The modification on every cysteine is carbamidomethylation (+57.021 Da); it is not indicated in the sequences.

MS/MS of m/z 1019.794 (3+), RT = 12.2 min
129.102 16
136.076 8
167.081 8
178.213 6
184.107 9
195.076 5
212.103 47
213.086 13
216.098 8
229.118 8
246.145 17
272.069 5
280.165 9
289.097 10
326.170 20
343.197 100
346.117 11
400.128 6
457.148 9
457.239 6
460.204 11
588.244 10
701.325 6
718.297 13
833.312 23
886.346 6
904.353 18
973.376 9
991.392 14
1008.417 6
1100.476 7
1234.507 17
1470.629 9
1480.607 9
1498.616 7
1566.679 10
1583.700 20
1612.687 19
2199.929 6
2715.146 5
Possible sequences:
1. KSEDEEDASKDTYIIECQGIGMTNPNL, 0.90
Formula: C126H201N33O51S2
Theoretical neutral mass: 3056.3591 Da
Backbone bonds with an ion: 10 of 26
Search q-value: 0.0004
Stretches of unproven order: K1-D4, K10-D11, T12-Y13, I14-T23, N26-L27
Matched peaks:
129.102 16 ?
136.076 8 imm(Y)
167.081 8 ?
178.213 6 ?
184.107 9 int(NP-CO)
195.076 5 ?
212.103 47 int(NP)
213.086 13 ?
216.098 8 int(TN)
229.118 8 y2-NH3
246.145 17 y2
272.069 5 ?
280.165 9 ?
289.097 10 int(CQ)
326.170 20 y3-NH3
343.197 100 y3
346.117 11 int(CQG)
400.128 6 ?
457.148 9 ?
457.239 6 y4
460.204 11 b4
588.244 10 ?
701.325 6 ?
718.297 13 b6
833.312 23 b7
886.346 6 b8-H2O
904.353 18 b8
973.376 9 b9-H2O
991.392 14 b9
1008.417 6 ?
1100.476 7 ?
1234.507 17 b11
1470.629 9 a13
1480.607 9 b13-H2O
1498.616 7 b13
1566.679 10 ?
1583.700 20 ?
1612.687 19 ?
2199.929 6 ?
2715.146 5 b24

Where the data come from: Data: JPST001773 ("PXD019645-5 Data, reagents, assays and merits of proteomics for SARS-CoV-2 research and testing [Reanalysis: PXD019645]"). Proteins were digested with trypsin. Spectra were acquired on Orbitrap Fusion Lumos.